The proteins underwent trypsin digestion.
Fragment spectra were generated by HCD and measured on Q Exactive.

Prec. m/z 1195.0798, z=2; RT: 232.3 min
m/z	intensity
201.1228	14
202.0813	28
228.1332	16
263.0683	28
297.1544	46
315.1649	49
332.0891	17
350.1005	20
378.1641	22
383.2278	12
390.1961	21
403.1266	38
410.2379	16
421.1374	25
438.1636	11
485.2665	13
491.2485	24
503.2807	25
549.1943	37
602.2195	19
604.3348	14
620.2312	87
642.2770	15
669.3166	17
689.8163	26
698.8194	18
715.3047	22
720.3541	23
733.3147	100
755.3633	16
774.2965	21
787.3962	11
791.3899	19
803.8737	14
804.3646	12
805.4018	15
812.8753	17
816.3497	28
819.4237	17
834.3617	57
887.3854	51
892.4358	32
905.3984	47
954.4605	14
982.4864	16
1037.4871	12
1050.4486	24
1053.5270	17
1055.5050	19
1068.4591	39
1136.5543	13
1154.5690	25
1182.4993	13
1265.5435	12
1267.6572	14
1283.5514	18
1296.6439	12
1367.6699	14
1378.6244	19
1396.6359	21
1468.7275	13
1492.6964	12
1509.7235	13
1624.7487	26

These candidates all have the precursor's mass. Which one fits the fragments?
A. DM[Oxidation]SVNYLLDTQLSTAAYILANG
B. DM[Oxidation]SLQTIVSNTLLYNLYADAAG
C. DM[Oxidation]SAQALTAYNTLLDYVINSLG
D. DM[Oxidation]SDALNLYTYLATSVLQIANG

Best fit: C

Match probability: 0.99
Peak labels:
201.1228 int SL
202.0813 int NS
228.1332 int IN
263.0683 b(2)
297.1544 int INS-H2O
315.1649 int INS
332.0891 b(3)-H2O
350.1005 b(3)
378.1641 int DYV
390.1961 y(4)
403.1266 b(4)-H2O
421.1374 b(4)
485.2665 y(5)-H2O
491.2485 int LDYV
503.2807 y(5)
549.1943 b(5)
602.2195 b(6)-H2O
620.2312 b(6)
669.3166 b(7)-CH4SO
715.3047 b(7)-H2O
733.3147 b(7)
816.3497 b(8)-H2O
834.3617 b(8)
887.3854 b(9)-H2O
905.3984 b(9)
1050.4486 b(10)-H2O
1068.4591 b(10)
1182.4993 b(11)
1265.5435 b(12)-H2O
1283.5514 b(12)
1378.6244 b(13)-H2O
1396.6359 b(13)
1492.6964 b(14)-NH3
1509.7235 b(14)
1624.7487 b(15)